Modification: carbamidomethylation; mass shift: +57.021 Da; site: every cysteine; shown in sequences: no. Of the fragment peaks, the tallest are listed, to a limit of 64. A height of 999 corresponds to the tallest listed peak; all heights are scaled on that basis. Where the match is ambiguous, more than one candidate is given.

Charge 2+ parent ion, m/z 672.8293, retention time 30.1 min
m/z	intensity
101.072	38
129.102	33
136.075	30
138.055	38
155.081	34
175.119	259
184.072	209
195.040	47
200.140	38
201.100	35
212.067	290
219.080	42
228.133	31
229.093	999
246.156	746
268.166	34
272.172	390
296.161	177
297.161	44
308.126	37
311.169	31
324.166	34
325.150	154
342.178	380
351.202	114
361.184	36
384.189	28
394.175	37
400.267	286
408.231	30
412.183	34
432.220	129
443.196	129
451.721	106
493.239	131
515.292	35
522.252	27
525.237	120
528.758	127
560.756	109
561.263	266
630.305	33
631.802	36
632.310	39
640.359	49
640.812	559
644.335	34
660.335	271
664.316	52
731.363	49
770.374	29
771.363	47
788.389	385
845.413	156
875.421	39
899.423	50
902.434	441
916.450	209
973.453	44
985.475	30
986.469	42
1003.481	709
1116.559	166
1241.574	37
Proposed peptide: NNLSQQVEADAR - 0.99
Modifications: none; Molecular formula: C53H89N19O22; Monoisotopic mass: 1343.6430 Da; Mass error: +0.8 ppm; Matched intensity: 59%; Bonds covered: 10 of 11; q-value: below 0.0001; Protein's organism: Paracoccus denitrificans; Order taken from the database: none
Fragment matches: y1 at 175.119; y2 at 246.156; y3 at 361.184; y4 at 432.220; y5 at 561.263; y6 at 660.335; y7 at 788.389; y8 at 916.450; y9 at 1003.481; y10 at 1116.559; b2 at 229.093; b3 at 342.178; y7-H2O at 770.374; y7-NH3 at 771.363; y8-NH3 at 899.423; y9-H2O at 985.475; y9-H2O++ at 493.239; b2-NH3 at 212.067; b3-H2O at 324.166; b3-NH3 at 325.150; b4-NH3 at 412.183; a2 at 201.100; precursor-NH3++ at 664.316; int. NL-CO at 200.140; int. NL at 228.133; immonium Q at 101.072

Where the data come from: Sampled organism(s): Paracoccus denitrificans PD1222. Conditions of this sample: strain: PD1222; material: cells; time: mid-exponential phase; extract: SDS lysate, tryptic peptides (SP3). The enzyme used for digestion was trypsin. Instrument = Q Exactive.